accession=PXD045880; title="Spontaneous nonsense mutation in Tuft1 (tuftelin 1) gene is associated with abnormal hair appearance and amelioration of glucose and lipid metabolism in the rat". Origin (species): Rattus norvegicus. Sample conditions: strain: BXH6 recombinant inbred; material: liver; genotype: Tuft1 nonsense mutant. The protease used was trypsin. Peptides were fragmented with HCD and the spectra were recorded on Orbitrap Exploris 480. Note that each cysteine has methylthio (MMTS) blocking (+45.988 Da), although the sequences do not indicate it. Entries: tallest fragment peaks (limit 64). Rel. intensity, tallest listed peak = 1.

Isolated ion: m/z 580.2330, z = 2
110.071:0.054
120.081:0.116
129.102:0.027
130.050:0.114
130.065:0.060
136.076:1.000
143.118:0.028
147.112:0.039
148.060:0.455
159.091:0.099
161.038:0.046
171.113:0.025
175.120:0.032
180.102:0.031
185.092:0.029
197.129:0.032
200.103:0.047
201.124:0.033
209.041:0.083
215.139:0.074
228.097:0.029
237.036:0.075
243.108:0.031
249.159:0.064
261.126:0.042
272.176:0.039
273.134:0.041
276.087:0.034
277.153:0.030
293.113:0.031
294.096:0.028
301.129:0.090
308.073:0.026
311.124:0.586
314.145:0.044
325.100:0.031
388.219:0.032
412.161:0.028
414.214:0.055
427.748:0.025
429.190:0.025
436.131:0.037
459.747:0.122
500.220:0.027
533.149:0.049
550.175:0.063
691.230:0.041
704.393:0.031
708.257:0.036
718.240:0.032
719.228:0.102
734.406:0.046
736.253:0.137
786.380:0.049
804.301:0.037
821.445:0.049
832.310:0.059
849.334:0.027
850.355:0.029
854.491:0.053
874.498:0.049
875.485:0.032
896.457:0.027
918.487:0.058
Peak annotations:
- y1 +E, 148.060
- y2 +Y, 311.124
- b2 +SC, 237.036
- b3 +A, 308.073
- b4 +Q, 436.131
- b5 +N, 550.175
- b6 +W, 736.253
- b7 +I, 849.334
- y1-H2O, 130.050
- y2-H2O, 293.113
- b5-NH3, 533.149
- b6-H2O, 718.240
- b6-NH3, 719.228
- b7-NH3, 832.310
- a2, 209.041
- a6, 708.257
- int. AQ, 200.103
- int. QN, 243.108
- int. IY-CO, 249.159
- int. NW-CO, 273.134
- int. IY, 277.153
- int. NW, 301.129
- int. AQN, 314.145
- int. NWI, 414.214
- int. QNW, 429.190
- immonium Y, 136.076
- immonium W, 159.091
Shortlist:
1. SCAQNWIYE - 99%
Chemical formula: C50H70N12O16S2
Share of listed intensity explained: 69%
Observed mass: 1158.451 Da
Residues whose order the peaks leave open: S1-C2